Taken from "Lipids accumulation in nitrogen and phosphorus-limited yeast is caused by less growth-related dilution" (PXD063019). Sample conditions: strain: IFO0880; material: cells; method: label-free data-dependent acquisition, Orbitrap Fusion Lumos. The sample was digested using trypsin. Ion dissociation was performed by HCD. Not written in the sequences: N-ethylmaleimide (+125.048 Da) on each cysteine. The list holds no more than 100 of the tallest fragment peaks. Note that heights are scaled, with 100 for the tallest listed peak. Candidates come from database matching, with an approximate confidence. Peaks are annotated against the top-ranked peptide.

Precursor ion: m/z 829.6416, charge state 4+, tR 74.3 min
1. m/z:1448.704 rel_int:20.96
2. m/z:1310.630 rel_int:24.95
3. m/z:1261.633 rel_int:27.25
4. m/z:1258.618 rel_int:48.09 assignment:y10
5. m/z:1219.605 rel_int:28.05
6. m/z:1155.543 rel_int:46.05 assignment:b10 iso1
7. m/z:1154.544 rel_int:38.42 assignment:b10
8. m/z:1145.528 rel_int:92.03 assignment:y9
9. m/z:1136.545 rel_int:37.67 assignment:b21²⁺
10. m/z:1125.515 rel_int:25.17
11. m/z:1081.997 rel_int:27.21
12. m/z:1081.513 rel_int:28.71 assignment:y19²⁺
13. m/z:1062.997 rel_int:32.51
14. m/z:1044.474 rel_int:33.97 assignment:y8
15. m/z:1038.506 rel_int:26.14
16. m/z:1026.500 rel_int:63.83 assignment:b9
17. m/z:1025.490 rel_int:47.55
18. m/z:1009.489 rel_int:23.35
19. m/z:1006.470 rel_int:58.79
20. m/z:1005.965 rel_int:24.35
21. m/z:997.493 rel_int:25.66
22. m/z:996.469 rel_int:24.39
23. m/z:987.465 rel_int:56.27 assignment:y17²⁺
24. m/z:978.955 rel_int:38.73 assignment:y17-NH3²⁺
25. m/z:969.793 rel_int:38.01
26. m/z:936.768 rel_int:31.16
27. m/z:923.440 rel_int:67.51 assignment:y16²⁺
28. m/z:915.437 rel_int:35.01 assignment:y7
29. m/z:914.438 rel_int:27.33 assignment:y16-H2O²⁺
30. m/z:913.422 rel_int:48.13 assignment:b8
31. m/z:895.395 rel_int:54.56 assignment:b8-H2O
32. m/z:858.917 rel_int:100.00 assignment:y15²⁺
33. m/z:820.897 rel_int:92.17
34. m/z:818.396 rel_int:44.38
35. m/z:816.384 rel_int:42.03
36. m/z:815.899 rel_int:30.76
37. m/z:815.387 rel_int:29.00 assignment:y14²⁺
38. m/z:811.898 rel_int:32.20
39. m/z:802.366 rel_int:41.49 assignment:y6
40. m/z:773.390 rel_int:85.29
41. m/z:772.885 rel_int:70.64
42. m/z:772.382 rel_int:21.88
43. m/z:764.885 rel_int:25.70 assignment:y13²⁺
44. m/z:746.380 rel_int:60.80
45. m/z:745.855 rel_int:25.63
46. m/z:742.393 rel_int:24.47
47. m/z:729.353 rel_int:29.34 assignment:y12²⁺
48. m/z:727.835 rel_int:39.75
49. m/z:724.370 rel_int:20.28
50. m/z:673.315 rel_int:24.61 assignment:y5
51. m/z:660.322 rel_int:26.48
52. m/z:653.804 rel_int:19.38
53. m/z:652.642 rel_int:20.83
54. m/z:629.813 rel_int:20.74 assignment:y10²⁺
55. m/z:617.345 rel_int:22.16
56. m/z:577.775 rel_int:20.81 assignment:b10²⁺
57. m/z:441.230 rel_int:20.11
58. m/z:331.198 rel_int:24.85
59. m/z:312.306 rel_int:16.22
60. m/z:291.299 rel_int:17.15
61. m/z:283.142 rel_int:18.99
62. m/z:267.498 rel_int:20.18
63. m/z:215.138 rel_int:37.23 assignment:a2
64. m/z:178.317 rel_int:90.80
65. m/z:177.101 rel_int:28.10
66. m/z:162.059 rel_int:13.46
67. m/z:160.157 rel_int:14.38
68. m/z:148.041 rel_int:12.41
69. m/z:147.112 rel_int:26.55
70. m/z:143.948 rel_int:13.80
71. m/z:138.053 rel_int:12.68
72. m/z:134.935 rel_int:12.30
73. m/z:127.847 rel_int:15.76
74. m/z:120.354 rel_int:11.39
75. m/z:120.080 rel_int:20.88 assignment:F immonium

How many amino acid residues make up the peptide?
Number of residues: 29.

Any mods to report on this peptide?
The answer is no.

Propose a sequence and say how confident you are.
ELEDAHFALQSTQESTAAQLTELETMHER (confidence 0.99)

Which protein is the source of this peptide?
M protein repeat protein (Rt10032_c19g6157, A0A511KP45, Rhodotorula toruloides), residues 1369 to 1397; the same sequence is also encoded elsewhere (other genes: 3).

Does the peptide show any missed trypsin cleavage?
Zero.